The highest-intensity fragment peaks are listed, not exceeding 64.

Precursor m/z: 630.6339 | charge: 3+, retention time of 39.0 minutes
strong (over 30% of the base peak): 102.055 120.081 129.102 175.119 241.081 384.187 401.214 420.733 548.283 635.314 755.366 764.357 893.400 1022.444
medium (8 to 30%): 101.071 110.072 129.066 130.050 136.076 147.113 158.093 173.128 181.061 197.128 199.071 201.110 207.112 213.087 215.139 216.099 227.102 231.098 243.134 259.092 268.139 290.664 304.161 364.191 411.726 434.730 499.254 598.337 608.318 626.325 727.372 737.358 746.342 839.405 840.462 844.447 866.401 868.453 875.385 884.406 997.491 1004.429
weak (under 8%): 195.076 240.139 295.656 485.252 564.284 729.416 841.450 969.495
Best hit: (-17.03)-QRKTEELEEESFPER
Confidence: secure, 99%
Intensity explained: 73%; Bond coverage: 11 of 14; Protein's organism: Homo sapiens; Measured neutral mass: 1888.880 Da; Residues the ladder does not order: Q1-R2, K3-E5
Identified fragments:
- imm Q, 101.07
- imm E, 102.06
- imm F, 120.08
- y(1)-NH3, 158.09
- y(1), 175.12
- y(3) 2+, 201.11
- internal-TE-H2O, 213.09
- internal-EL-CO, 215.14
- internal-PE, 227.10
- internal-TE, 231.10
- b(4)-H2O 2+, 240.14
- internal-EE-H2O, 241.08
- internal-EL, 243.13
- internal-EE, 259.09
- b(2), 268.14
- y(2), 304.16
- y(3)-NH3, 384.19
- y(3), 401.21
- b(7) 2+, 434.73
- b(8) 2+, 499.25
- y(4), 548.28
- b(5)-H2O, 608.32
- b(5), 626.33
- y(5), 635.31
- a(6), 727.37
- b(6)-H2O, 737.36
- y(6)-H2O, 746.34
- b(6), 755.37
- y(6), 764.36
- a(7), 840.46
- b(7), 868.45
- y(7)-H2O, 875.39
- y(7), 893.40
- a(8), 969.50
- b(8), 997.49
- y(8)-H2O, 1004.43
- y(8), 1022.44

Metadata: Sample organism: Homo sapiens. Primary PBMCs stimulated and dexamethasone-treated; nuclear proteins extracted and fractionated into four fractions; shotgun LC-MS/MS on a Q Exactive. Recorded for this sample: material: peripheral blood mononuclear cells; treatment: inflammatory stimulation plus dexamethasone; extract: nuclear proteins; method: Q Exactive LC-MS/MS. The protein sample was treated with trypsin for digestion. For these spectra the fragmentation method was HCD.